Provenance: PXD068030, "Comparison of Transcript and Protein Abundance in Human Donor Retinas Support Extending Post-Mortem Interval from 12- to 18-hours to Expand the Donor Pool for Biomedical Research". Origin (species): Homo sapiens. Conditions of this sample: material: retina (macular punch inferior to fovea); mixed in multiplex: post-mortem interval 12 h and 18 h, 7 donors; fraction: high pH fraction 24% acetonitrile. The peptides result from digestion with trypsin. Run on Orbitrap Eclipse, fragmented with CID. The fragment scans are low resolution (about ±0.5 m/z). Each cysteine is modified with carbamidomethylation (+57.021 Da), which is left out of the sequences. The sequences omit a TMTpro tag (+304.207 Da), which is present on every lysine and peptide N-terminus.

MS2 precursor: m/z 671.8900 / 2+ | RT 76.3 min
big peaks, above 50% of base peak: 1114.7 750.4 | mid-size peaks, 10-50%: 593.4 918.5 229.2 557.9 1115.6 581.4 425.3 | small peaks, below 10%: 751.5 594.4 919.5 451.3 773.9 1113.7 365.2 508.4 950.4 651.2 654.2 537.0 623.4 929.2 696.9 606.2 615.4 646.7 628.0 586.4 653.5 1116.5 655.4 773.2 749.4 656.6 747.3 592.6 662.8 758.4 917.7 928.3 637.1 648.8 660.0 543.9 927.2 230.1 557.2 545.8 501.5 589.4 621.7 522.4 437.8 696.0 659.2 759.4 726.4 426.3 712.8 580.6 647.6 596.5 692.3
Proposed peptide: MSQVPAPVPL (0.60); else other (0.40)
Peak annotations: y2 229.2, y4 425.3, y6 593.4, b3 651.2, b4 750.4, b6 918.5, b8 1114.7, a3 623.4, y4 13C 426.3, y6 13C 594.4, b4 13C 751.5, b6 13C 919.5, b8 13C 1115.6